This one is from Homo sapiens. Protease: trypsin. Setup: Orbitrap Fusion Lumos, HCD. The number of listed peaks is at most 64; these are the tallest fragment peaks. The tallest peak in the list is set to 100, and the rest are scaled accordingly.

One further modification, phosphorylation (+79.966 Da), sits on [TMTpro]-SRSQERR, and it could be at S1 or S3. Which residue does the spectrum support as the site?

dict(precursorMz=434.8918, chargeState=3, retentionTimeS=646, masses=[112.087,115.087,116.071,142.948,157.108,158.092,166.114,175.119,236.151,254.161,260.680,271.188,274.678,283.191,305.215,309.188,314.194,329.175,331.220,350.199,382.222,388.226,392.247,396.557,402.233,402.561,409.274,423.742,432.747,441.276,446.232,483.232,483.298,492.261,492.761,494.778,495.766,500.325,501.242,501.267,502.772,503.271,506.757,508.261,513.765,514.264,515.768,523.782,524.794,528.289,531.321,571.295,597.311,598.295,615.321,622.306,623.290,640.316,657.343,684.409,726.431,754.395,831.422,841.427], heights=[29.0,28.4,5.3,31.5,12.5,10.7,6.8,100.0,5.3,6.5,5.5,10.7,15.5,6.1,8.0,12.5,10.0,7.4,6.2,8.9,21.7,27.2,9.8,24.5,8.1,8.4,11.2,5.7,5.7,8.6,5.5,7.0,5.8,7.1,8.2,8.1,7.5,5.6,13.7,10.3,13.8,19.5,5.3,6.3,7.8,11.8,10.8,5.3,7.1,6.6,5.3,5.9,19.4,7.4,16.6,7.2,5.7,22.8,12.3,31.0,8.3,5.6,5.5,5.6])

Placement on S3 fits b(2)(2+) at 274.678 and b(1) at 392.247; placement on S1 does not. The modified residue is S3: [TMTpro]-SRS[Phospho]QERR.

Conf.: 99%
Annotation:
imm(R-NH3) 112.087
y(1)-H2O 157.108
y(1)-NH3 158.092
y(2)(2+) 166.114
y(1) 175.119
b(2)(2+) 274.678
cleaved tag 305.215
b(3)-H3PO4(2+) 309.188
y(2)-NH3 314.194
y(5)-H3PO4(2+) 329.175
y(2) 331.220
b(1) 392.247
precursor-H3PO4(3+) 402.233
b(2)-NH3 531.321
y(4)-NH3 571.295
y(5)-H3PO4 657.343